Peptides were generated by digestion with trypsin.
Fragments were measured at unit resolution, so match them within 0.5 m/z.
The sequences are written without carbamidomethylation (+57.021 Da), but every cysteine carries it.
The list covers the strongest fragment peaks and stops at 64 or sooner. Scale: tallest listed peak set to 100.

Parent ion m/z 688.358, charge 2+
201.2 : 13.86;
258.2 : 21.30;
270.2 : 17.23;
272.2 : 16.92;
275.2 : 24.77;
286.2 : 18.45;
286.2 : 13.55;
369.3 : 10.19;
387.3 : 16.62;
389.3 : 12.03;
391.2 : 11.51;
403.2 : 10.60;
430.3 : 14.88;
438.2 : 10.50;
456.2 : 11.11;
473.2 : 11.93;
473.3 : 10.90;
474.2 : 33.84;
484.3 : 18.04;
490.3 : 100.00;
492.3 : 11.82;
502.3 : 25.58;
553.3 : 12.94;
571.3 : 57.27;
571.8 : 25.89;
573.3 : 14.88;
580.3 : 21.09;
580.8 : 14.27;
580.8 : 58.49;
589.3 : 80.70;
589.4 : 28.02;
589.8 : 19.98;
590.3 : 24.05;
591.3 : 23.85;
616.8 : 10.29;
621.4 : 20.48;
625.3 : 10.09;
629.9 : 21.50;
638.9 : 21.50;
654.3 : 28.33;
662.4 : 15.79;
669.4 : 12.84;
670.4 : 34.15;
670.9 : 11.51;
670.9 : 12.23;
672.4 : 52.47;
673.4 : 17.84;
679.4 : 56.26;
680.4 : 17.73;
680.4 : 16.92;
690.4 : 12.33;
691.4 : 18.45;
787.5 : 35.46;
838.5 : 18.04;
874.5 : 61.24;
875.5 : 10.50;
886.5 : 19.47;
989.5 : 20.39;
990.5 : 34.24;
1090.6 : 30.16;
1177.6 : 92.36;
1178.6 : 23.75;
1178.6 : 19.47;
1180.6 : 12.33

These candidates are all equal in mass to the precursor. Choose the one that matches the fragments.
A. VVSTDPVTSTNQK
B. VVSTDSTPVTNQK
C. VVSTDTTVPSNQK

B
For the b and y ions, the match counts are 14 for A, 16 for B and 14 for C.

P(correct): 99%
What each peak is: y2 (275.2), y3 (389.3), y4 (490.3), y7 (787.5), y8 (874.5), y9 (989.5), y10 (1090.6), y11 (1177.6), y12 2+ (638.9), b3 (286.2), b4 (387.3), b5 (502.3), b7 (690.4), b9 (886.5), y4-NH3 (473.2), y6-NH3 (669.4), b4-H2O (369.3), b5-H2O (484.3), b7-H2O (672.4), a7 (662.4), a3 or y2-NH3 (258.2), b6-H2O or y5-H2O (571.3), y5 or b6 (589.3), precursor-H2O 2+ (679.4), b7-H2O iso1 (673.4), y8 iso1 (875.5), y11 iso1 (1178.6)